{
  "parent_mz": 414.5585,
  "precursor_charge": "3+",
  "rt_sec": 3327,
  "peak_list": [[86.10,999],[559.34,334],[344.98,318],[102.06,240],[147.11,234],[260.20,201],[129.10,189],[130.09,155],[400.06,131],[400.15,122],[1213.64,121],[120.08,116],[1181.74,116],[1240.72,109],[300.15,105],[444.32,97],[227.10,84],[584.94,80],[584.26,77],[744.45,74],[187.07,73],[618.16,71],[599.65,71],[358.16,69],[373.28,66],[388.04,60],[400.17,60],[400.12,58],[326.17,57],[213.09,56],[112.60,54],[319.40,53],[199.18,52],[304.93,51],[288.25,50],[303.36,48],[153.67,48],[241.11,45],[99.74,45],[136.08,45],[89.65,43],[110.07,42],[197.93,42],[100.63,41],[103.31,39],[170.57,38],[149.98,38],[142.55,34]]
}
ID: LEDPEVDAILK
P(correct): 0.99
Next best: nothing close
Modifications: none | Chemical formula: C55H92N12O20 | Theoretical neutral mass: 1240.6551 Da | Backbone bonds with an ion: 7 of 10 | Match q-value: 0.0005
Annotated peaks: imm L/I (86.10) | imm E (102.06) | y1-H2O+ (129.10) | y1-NH3+ (130.09) | y1+ (147.11) | int. DA (187.07) | int. DP (213.09) | int. PE (227.10) | y2+ (260.20) | int. DAI (300.15) | int. PEV (326.17) | b3+ (358.16) | y3+ (373.28) | y4+ (444.32) | y5+ (559.34) | b5+ (584.26)

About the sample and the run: The specimen is from Schistosoma mansoni. Sample conditions: material: esophageal fragment of adult worm; time: adult, 45 days after mouse infection. enzyme=trypsin. Mass spectrometer used: Q Exactive HF.